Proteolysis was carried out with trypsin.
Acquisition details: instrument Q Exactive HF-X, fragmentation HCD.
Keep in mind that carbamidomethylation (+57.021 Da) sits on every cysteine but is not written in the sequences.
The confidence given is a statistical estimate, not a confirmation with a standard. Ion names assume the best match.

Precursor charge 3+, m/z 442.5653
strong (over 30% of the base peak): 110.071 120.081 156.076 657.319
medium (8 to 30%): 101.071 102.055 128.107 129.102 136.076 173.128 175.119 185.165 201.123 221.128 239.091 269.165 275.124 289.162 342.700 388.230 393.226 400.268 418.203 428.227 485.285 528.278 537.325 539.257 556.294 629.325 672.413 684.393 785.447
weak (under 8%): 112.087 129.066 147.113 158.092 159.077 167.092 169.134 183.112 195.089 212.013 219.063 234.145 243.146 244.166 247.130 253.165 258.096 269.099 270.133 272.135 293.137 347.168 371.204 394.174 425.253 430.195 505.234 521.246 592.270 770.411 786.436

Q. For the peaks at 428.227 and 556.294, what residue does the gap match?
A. Gap 128.067: glutamine (Q), residue mass 128.059.

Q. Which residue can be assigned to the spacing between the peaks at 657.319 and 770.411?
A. gap=113.092; residue=leucine or isoleucine (L/I); residue mass=113.084

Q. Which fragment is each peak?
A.
147.113	y1 +K
234.145	y2 +S
371.204	y3 +H
428.227	y4 +G
556.294	y5 +Q
528.278	b4
657.319	b5 +E
770.411	b6 +L
129.102	y1-H2O
539.257	y5-NH3
270.133	y5-NH3²⁺
253.165	b2-NH3
629.325	a5
101.071	immonium Q
102.055	immonium E
110.071	immonium H
112.087	immonium R-NH3

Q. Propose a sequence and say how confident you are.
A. LREEELQGHSK
Estimated probability: 99%

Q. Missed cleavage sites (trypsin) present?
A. 1, on the C-terminal side of R2.

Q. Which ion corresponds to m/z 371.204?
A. Peak at m/z 371.204, assigned y3: the last 3 residues (HSK), charge 1+.